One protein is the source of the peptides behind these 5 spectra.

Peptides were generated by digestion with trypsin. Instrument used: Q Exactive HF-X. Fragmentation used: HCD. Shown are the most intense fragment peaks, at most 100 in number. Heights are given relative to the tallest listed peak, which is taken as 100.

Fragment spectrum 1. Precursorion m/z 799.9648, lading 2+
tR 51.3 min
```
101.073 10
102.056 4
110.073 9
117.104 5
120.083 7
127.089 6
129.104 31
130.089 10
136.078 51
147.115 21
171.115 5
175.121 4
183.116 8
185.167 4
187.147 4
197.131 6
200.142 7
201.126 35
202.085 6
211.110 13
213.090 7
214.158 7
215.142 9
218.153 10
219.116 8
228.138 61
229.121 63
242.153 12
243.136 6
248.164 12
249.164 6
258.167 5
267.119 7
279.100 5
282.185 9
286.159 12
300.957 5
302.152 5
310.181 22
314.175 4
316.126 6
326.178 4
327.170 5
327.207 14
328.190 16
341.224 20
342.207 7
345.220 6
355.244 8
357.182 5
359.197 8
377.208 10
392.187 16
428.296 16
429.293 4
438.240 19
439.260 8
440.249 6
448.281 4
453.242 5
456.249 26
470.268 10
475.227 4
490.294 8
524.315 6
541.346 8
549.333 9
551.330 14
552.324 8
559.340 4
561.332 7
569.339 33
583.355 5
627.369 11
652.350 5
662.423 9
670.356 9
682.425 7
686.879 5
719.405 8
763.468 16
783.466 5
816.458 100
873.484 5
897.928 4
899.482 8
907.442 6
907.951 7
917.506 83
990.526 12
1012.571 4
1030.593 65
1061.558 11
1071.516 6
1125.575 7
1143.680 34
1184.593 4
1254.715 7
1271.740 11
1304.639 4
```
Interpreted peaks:
y1 147.115
y2 248.164
y3 377.208
y4 490.294
y5 561.332
y7 719.405
y8 816.458
y9 917.506
y10 1030.593
y11 1143.680
y12 1271.740
b2 229.121
b3 328.190
b4 456.249
b5 569.339
b6 682.425
b7 783.466
y1-H2O 129.104
y1-NH3 130.089
y3-H2O 359.197
y12-NH3 1254.715
y12-H2O^2 627.369
b2-H2O 211.110
b3-H2O 310.181
b4-H2O 438.240
b5-H2O 551.330
a1 102.056
a2 201.126
a5 541.346
int IT-CO 187.147
int IT-H2O 197.131
int VQ-CO 200.142
int QL-CO 214.158
int IT 215.142
int VQ 228.138
int QL 242.153
int IE 243.136
int AIE 314.175
int PGTA 327.170
int VVQ 327.207
int VQL 341.224
int TPGT 357.182
immonium Q 101.073
Sequence: EVVQLITPGTAIETK (prob. 99%)

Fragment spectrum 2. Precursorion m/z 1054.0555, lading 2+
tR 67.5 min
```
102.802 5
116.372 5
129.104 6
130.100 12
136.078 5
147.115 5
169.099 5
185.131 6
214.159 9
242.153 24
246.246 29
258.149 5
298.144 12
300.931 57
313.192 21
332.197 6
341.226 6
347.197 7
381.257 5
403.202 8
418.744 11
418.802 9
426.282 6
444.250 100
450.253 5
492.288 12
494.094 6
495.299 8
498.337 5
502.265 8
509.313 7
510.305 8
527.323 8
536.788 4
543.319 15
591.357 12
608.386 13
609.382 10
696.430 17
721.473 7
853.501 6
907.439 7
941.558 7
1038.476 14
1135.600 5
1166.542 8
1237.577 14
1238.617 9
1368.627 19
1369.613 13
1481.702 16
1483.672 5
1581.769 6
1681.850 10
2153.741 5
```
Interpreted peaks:
y1 147.115
y3 347.197
y4 444.250
y5 543.319
y8 907.439
y9 1038.476
y10 1166.542
y11 1237.577
y12 1368.627
y13 1481.702
y15 1681.850
b2 242.153
b3 313.192
b4 426.282
b5 527.323
b9 941.558
y1-H2O 129.104
y2-H2O 258.149
b5-H2O 509.313
b5-NH3 510.305
b6-H2O 608.386
b7-H2O 721.473
b8-NH3 853.501
a2 214.159
int PA 169.099
int LA 185.131
int PAE 298.144
Sequence: QLALTVIMAQMGC[Carbamidomethyl]FVPAEK (prob. 99%)

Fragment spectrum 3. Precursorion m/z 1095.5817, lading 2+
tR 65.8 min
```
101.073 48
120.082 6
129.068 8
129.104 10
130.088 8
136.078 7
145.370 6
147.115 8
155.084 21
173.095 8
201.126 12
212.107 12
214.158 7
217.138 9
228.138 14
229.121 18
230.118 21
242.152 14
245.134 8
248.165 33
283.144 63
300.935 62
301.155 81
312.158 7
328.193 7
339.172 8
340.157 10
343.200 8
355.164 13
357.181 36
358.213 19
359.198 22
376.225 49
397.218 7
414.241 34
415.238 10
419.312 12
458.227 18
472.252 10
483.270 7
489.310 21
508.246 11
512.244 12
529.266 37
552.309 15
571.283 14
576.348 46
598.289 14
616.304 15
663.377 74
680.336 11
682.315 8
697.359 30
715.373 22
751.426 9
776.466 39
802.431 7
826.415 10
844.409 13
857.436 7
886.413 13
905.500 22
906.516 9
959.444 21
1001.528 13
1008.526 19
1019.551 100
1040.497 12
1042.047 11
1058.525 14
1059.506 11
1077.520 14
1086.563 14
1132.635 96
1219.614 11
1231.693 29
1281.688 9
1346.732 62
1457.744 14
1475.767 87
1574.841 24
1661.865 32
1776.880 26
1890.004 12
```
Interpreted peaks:
y1 147.115
y2 248.165
y3 376.225
y4 489.310
y5 576.348
y6 663.377
y7 776.466
y8 905.500
y9 1019.551
y10 1132.635
y11 1231.693
y12 1346.732
y13 1475.767
y14 1574.841
y15 1661.865
y17 1890.004
b2 173.095
b3 301.155
b4 414.241
b5 529.266
b6 616.304
b7 715.373
b8 844.409
b9 959.444
b10 1058.525
y1-H2O 129.104
y1-NH3 130.088
y3-H2O 358.213
y3-NH3 359.198
y9-H2O 1001.528
y13-H2O 1457.744
b2-H2O 155.084
b3-H2O 283.144
b4-NH3 397.218
b5-NH3 512.244
b6-H2O 598.289
b7-H2O 697.359
b8-H2O 826.415
b10-H2O 1040.497
prec-H2O^2 1086.563
int LS 201.126
int TQ-H2O 212.107
int QL-CO 214.158
int IN 228.138
int LD 229.121
int TQ 230.118
int QL 242.152
int DVI 328.193
int TQL 343.200
int QLD 357.181
int TQLD 458.227
immonium Q 101.073
Sequence: ATQLDSVEDVINELSSIQTK (prob. 99%)

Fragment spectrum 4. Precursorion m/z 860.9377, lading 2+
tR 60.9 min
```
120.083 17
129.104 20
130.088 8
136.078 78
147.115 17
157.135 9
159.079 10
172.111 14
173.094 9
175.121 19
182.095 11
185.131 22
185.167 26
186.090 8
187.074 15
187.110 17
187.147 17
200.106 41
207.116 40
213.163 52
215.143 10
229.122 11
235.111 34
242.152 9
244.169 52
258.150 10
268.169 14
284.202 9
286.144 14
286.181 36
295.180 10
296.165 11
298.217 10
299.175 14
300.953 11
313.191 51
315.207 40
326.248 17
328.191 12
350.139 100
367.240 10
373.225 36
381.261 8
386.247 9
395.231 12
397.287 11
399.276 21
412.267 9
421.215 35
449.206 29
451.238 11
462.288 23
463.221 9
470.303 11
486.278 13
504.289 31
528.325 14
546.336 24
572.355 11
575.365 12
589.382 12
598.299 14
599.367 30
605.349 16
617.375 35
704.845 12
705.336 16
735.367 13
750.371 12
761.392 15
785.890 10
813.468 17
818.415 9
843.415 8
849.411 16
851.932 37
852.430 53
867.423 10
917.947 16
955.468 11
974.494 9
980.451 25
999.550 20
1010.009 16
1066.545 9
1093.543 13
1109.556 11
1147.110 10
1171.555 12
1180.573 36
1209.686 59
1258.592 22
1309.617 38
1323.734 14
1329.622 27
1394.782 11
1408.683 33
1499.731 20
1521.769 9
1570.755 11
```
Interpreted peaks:
y1 175.121
y3 451.238
y4 598.299
y5 735.367
y6 849.411
y7 980.451
y8 1093.543
y9 1180.573
y10 1309.617
y11 1408.683
y11^2 704.845
y12 1521.769
y12^2 761.392
b2 200.106
b3 313.191
b4 412.267
b2-H2O 182.095
b3-H2O 295.180
b3-NH3 296.165
b4-NH3 395.231
a2 172.111
prec-H2O^2 851.932
prec-NH3^2 852.430
int AIV 284.202
immonium F 120.083
Sequence: QAIVESLMNHFFER (prob. 99%)
Likely also present: VIIANPLWNLNVPTR, 2+, precursor 860.51. Ions: b2 213.163, b3 326.248, y3 373.225, b4 397.287, y7 813.468, y8 999.550, y10 1209.686, y11 1323.734

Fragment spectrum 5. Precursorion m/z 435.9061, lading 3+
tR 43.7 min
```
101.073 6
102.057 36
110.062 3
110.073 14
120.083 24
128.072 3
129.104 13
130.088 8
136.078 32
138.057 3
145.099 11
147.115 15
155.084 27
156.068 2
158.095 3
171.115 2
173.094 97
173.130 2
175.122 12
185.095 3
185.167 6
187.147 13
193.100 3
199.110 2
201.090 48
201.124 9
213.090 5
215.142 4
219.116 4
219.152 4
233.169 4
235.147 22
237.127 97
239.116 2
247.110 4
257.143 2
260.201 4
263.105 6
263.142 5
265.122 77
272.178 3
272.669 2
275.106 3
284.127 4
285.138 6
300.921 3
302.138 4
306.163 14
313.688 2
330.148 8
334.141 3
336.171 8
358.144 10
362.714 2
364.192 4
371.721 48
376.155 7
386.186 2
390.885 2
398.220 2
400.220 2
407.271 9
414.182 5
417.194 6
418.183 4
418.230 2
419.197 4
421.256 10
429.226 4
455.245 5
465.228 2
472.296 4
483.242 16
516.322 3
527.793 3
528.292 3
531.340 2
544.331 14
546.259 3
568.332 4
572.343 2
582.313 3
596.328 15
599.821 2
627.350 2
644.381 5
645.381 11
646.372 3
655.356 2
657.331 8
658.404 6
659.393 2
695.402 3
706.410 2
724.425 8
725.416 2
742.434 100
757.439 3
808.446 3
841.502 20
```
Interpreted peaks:
y1 147.115
y2 260.201
y3 407.271
y4 544.331
y4^2 272.669
y5 645.381
y6 742.434
y6^2 371.721
y7 841.502
y7^2 421.256
b2 201.090
b3 302.138
y1-H2O 129.104
y1-NH3 130.088
y6-H2O 724.425
y6-H2O^2 362.714
b3-H2O 284.127
b5-H2O 546.259
a2 173.094
int PT-CO 171.115
int PT 199.110
int YV-CO 235.147
int TY-CO 237.127
int TH 239.116
int TY-H2O 247.110
int HF-CO 257.143
int YV 263.142
int TY 265.122
int HF 285.138
int PTH 336.171
int TYV 364.192
int THF 386.186
int PTHF 483.242
int PTHFL 596.328
immonium E 102.057
immonium H 110.073
immonium F 120.083
immonium Y 136.078
Sequence: AETYVPTHFLK (prob. 99%)

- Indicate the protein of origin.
  DNA mismatch repair protein MutS (mutS, A0AAW9K4J7, Carnobacterium maltaromaticum).

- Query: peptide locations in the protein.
  EVVQLITPGTAIETK (106-120), ATQLDSVEDVINELSSIQTK (155-174), AETYVPTHFLK (247-257), QAIVESLMNHFFER (315-328), QLALTVIMAQMGCFVPAEK (622-640).

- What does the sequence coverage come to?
  Residues covered: 79; residues in the protein: 873; coverage: 9%.